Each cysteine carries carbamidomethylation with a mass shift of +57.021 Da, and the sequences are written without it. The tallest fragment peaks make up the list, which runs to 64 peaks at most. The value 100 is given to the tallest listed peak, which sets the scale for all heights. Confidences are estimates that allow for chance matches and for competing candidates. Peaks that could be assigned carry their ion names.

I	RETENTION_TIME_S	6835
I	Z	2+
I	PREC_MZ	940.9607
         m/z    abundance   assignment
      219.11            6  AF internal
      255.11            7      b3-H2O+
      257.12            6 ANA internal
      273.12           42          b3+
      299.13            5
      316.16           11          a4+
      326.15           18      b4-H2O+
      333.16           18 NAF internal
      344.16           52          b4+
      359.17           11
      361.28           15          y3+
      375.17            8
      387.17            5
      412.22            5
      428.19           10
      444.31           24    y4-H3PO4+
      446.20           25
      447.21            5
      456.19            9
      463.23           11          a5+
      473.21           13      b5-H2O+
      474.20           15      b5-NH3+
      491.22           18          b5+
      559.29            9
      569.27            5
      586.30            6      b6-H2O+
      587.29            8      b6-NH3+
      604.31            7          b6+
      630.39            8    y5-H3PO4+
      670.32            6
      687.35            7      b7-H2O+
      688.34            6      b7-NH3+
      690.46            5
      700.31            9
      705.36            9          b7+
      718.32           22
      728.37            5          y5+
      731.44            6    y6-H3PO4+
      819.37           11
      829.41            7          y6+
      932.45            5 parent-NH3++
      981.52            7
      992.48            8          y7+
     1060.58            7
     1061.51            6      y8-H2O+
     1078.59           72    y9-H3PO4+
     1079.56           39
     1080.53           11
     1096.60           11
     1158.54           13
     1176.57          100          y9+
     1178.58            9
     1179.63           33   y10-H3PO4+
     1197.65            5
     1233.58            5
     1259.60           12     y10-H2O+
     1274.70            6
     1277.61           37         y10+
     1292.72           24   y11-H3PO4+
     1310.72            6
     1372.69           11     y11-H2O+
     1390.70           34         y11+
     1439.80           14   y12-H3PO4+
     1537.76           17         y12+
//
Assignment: SANAFLTPSYTWT[+79.9663]PLK[+4.0251]
Match confidence: secure, 99%
Not ruled out: nothing close
Formula: C85H122[2H]4N19O27P; Calculated monoisotopic mass: 1879.9059 Da; Error: +0.5 ppm; Organism: Homo sapiens; Measured neutral mass: 1879.907 Da; Stretches of unproven order: S1-N3, P8-S9, W12-T13, P14-K16

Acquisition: Species: Homo sapiens. Sample details: strain: Jurkat (CD22BBz CAR clone) co-incubated with NALM6; material: cells; time: 15 min co-incubation; extract: phosphopeptides (TiO2 and Fe-NTA enrichment); fraction: high pH fraction 5. Enzyme: trypsin. Which instrument and fragmentation? Q Exactive HF-X and HCD.